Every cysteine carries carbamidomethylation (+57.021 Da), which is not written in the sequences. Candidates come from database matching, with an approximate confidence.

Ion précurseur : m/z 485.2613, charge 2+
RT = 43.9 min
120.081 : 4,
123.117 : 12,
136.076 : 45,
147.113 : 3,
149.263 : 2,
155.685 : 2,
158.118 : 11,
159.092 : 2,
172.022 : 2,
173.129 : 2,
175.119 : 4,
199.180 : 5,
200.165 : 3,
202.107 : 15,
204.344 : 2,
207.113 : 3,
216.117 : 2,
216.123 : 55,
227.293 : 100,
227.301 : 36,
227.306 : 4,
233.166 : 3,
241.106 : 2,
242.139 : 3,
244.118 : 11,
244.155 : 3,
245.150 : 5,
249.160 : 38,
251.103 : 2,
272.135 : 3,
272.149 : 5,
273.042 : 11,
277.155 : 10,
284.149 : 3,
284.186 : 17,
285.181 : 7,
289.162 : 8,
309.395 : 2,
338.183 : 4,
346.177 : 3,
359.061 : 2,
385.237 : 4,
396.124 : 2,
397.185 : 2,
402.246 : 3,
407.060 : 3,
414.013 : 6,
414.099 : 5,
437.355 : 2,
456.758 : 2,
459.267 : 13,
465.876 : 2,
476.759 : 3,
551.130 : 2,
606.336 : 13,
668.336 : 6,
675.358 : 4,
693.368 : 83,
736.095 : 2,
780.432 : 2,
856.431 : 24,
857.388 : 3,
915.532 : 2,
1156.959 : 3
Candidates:
- IYSFGLGGR: firm
Elemental formula: C45H68N12O12
Calculated monoisotopic mass: 968.5080 Da
Explained intensity: 40%
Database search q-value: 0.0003
Protein's organism: Homo sapiens
Annotated peaks: y(1)+ 175.12 | y(3)+ 289.16 | y(4)+ 402.25 | y(5)+ 459.27 | y(6)+ 606.34 | y(7)+ 693.37 | y(8)+ 856.43 | b(2)+ 277.16 | y(3)-NH3+ 272.14 | y(7)-H2O+ 675.36 | y(7)-H2O++ 338.18 | b(3)-H2O+ 346.18 | a(2)+ 249.16 | immonium F 120.08 | immonium Y 136.08

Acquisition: The material is from Homo sapiens. The proteins had been digested by trypsin. These are HCD spectra acquired on Orbitrap Exploris 480.